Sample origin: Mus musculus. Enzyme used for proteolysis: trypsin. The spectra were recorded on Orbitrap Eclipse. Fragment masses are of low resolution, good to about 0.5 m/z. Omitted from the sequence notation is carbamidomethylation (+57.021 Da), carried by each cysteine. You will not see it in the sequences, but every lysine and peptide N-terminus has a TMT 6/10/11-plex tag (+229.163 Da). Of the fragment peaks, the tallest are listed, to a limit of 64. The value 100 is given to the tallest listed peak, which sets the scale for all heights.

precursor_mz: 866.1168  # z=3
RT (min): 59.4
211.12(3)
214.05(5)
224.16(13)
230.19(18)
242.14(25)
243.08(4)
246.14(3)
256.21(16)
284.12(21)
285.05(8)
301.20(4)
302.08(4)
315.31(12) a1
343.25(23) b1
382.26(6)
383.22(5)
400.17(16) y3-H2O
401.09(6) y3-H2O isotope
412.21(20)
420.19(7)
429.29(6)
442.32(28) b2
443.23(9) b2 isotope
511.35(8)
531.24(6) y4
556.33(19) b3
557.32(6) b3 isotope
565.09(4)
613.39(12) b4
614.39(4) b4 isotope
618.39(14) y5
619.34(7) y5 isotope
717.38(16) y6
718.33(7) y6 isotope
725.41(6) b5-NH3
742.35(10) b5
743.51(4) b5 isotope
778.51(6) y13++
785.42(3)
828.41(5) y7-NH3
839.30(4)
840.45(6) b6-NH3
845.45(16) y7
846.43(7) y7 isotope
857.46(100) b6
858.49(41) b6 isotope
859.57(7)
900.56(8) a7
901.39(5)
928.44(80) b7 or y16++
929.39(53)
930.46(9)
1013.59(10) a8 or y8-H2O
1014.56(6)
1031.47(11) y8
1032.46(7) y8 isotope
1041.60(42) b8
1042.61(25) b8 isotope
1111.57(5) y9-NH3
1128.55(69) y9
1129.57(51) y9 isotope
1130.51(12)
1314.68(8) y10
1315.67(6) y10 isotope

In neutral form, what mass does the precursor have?
2595.329 Da, obtained as 3 × (m/z − 1.00728).

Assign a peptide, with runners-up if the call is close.
IVNGEDAIPGSWPWQVSLQDR
How sure: confident, 99%

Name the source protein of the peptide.
Chymotrypsinogen B (Ctrb1, Q9CR35), residues 34 to 54.

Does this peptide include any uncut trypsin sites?
None were missed.

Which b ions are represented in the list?
b1, b2, b3, b4, b5, b6 and b8.